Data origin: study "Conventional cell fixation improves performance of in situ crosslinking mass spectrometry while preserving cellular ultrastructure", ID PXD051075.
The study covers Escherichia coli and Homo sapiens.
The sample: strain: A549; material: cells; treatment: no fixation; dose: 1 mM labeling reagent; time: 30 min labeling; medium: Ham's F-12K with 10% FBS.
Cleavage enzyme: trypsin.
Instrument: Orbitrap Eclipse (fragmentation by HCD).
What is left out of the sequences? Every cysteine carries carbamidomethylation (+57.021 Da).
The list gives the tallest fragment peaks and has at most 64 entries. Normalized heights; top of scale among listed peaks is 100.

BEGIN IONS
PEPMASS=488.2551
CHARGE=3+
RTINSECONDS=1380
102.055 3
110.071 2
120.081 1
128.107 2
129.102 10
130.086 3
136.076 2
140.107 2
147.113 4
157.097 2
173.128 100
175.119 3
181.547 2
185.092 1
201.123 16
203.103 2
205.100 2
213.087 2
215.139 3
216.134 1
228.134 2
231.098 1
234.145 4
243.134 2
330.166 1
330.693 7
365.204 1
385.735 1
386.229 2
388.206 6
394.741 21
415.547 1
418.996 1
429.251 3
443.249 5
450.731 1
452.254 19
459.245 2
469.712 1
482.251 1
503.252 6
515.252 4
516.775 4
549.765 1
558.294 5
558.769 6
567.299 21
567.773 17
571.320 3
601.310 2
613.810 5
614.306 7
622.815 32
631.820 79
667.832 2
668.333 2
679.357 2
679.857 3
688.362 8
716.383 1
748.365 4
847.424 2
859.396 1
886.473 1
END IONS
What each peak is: 147.113 y1 +K, 234.145 y2 +S, 394.741 y6(2+), 452.254 y7(2+) +N[Deamidated], 516.775 y8(2+) +E, 567.299 y9(2+) +T, 631.820 y10(2+) +E, 688.362 y11(2+) +L, 201.123 b2 +SL, 330.166 b3 +E, 129.102 y1-H2O, 130.086 y1-NH3, 216.134 y2-H2O, 459.245 y4-NH3, 385.735 y6-H2O(2+), 386.229 y6-NH3(2+), 886.473 y7-NH3, 443.249 y7-H2O(2+), 558.294 y9-H2O(2+), 622.815 y10-H2O(2+), 679.357 y11-H2O(2+), 173.128 a2, 482.251 precursor-H2O(3+), 203.103 internal-ET-CO, 213.087 internal-ET-H2O, 215.139 internal-LE-CO, 231.098 internal-ET, 243.134 internal-LE, 102.055 imm. E, 679.857 y11-H2O(2+) M+1
Best hit: SLETEN[Deamidated]RRLESK
ID confidence: almost certain, 98%
Alternative assignments: nothing close
Mods: deamidation on N6 | Formula: C59H103N19O24 | Calculated mass: 1461.7423 Da | Share of listed intensity explained: 77% | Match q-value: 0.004 | Source protein: Keratin, type I cytoskeletal 18 (KRT18, P05783) | Species: Homo sapiens | Order not shown by the fragments: R7-E10